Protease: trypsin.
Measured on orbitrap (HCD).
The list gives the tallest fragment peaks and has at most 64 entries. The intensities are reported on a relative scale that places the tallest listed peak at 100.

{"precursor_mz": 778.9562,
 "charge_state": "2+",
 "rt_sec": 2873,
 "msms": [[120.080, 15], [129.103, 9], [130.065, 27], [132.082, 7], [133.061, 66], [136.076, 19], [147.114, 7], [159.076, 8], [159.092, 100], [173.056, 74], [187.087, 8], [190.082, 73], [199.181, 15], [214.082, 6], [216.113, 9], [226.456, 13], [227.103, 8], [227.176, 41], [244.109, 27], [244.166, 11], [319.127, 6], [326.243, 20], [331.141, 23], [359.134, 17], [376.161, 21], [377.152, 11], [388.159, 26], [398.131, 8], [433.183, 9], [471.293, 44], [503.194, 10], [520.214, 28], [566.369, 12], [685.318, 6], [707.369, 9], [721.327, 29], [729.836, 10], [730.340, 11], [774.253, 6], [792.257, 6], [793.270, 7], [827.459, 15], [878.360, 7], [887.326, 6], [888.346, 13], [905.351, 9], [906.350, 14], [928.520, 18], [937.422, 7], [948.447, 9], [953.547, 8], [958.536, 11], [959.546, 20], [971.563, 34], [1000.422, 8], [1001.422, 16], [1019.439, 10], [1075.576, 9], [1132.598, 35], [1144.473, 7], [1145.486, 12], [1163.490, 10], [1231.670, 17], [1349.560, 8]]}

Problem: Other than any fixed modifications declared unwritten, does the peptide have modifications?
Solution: The answer is no.

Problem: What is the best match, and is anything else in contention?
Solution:
* LLVVGFTGGEIPQVK (99%)

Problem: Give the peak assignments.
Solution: 120.080 is imm. F | 129.103 is y1-H2O+ | 147.114 is y1+ | 199.181 is a2+ | 227.176 is b2+ | 326.243 is b3+ | 471.293 is y4+ | 827.459 is y8+ | 928.520 is y9+ | 1075.576 is y10+ | 1132.598 is y11+ | 1231.670 is y12+